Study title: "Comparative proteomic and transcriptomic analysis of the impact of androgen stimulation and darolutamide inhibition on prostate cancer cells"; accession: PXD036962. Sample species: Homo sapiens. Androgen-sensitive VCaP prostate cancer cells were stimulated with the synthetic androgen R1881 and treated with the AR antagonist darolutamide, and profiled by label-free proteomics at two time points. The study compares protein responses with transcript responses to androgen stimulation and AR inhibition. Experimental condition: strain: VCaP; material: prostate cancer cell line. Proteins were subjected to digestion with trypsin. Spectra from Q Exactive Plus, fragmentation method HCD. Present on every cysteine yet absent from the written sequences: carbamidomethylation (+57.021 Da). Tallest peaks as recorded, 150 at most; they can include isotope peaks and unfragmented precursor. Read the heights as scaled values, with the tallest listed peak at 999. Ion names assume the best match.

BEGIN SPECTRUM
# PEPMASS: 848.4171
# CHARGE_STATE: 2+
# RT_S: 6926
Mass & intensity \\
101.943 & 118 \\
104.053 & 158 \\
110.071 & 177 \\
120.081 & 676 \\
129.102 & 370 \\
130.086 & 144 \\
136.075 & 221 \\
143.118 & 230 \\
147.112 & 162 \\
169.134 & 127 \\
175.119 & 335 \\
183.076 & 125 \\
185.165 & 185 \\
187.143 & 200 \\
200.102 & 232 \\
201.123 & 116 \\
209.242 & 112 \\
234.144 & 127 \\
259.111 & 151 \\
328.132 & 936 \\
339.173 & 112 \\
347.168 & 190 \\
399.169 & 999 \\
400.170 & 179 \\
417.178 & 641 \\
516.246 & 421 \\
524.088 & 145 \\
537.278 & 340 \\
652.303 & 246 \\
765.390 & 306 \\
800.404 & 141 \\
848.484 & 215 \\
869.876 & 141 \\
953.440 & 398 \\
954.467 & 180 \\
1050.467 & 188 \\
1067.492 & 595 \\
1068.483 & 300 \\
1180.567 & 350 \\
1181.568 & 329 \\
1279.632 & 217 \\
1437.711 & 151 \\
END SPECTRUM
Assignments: 175.119: y1 | 537.278: y4 | 652.303: y5 | 765.390: y6 | 953.440: y8 | 1067.492: y9 | 1180.567: y10 | 1279.632: y11 | 1437.711: y13 | 259.111: b2 | 417.178: b4 | 516.246: b5 | 800.404: b8 | 1050.467: y9-NH3 | 328.132: b3-H2O | 399.169: b4-H2O | 104.053: imm M | 120.081: imm F | 400.170: b4-H2O isotope | 1181.568: y10 isotope
Match: [+27.9949]-MVSAVLNGMLDQSFR [strong]
Chemical formula: C72H118N20O23S2
Calculated monoisotopic mass: 1694.8120 Da
Bonds covered: 10 of 14
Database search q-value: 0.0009
Protein match: DNA-dependent protein kinase catalytic subunit (PRKDC, P78527)
Location: 1592-1606
Neutral mass: 1694.820 Da
Residues whose order the peaks leave open: M1-V2, S3-A4, Q12-F14